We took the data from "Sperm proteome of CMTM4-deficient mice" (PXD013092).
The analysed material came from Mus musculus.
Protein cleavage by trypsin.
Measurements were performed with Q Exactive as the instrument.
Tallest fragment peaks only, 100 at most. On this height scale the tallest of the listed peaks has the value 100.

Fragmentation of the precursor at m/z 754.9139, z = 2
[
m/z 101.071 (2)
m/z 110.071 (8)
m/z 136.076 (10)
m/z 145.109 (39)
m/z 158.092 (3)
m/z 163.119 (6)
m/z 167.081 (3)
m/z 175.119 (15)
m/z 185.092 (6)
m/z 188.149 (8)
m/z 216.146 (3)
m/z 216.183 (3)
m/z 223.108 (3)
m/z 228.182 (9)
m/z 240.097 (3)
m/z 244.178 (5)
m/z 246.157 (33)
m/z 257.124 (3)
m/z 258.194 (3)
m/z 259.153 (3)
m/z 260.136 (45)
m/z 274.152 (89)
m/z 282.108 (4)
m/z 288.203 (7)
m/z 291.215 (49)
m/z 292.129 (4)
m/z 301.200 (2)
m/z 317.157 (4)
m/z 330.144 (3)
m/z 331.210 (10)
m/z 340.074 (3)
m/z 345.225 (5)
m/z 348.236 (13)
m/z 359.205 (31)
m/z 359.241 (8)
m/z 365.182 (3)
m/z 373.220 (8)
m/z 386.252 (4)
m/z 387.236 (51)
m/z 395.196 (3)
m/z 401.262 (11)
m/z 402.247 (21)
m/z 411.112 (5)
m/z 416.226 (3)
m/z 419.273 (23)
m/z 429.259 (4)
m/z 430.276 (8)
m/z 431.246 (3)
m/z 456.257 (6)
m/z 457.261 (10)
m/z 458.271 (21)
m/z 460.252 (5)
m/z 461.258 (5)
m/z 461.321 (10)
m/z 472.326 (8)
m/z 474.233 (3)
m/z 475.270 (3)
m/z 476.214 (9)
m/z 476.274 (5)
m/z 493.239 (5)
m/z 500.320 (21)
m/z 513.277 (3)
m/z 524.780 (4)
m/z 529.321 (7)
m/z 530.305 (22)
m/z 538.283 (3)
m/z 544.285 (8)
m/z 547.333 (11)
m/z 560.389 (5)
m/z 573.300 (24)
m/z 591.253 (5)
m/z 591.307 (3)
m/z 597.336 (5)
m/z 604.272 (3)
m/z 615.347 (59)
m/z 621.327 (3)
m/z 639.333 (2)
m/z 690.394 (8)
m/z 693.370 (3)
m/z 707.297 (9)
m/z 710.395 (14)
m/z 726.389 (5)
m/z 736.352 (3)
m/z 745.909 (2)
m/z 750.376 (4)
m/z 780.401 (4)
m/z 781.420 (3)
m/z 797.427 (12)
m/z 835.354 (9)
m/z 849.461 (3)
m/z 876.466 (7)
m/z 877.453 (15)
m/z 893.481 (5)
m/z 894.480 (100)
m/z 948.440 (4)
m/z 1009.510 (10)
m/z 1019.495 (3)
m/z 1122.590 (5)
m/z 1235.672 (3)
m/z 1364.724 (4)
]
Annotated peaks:
291.215  y1 +K(itraq4)
419.273  y2 +Q
547.333  y3 +Q
710.395  y4 +Y
797.427  y5 +S
894.480  y6 +P
1009.510  y7 +D
1122.590  y8 +L
1235.672  y9 +I
274.152  b1 +(itraq4)-E
387.236  b2 +I
500.320  b3 +L
615.347  b4 +D
401.262  y2-18
402.247  y2-17
529.321  y3-18
530.305  y3-17
693.370  y4-17
780.401  y5-17
876.466  y6-18
877.453  y6-17
597.336  b4-18
781.420  b6-18
246.157  a1
359.241  a2
472.326  a3
745.909  precursor-18^2+
167.081  internal PS-18
185.092  internal PS
257.124  internal QQ
292.129  internal YQ
476.214  internal PSYQ
604.272  internal PSYQQ
101.071  imm(Q)
136.076  imm(Y)
145.109  whole tag
Proposed peptides:
* (itraq4)-EILDPSYQQK(itraq4) (0.99)
Modified residues: an iTRAQ 4-plex tag on the N-terminus and an iTRAQ 4-plex tag on K10
Molecular formula: C62[13C]6H109N15[15N]2O21
Monoisotopic mass: 1507.8126 Da
Matched intensity: 61%
Bond coverage: 9 of 9
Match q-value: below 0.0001
Order taken from the database: none